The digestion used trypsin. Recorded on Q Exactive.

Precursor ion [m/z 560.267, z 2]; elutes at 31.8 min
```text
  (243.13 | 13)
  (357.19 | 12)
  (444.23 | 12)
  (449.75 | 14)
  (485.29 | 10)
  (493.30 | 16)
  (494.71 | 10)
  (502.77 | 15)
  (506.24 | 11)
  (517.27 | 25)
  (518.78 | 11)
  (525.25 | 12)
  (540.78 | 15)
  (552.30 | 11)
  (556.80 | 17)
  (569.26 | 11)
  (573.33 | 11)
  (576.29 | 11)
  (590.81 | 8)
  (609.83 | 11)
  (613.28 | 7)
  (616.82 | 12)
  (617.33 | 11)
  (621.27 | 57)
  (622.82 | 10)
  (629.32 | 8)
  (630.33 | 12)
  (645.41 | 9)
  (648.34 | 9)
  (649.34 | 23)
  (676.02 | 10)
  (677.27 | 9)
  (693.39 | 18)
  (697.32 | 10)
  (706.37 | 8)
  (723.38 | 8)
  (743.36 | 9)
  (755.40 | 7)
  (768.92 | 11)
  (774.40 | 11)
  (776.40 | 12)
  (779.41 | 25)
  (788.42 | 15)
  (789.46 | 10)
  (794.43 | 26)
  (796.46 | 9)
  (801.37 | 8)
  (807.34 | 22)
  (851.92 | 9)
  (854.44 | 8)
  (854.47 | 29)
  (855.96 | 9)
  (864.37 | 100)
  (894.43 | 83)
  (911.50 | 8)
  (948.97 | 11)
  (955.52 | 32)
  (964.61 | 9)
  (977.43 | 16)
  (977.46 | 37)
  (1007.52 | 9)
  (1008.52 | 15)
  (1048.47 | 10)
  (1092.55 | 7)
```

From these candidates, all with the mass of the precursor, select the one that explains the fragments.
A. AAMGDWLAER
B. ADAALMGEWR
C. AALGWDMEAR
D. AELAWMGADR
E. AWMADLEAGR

Best fit: C

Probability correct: 99%
Peak identities: 506.24 y4, 621.27 y5, 807.34 y6, 864.37 y7, 977.46 y8, 1048.47 y9, 357.19 y3-H2O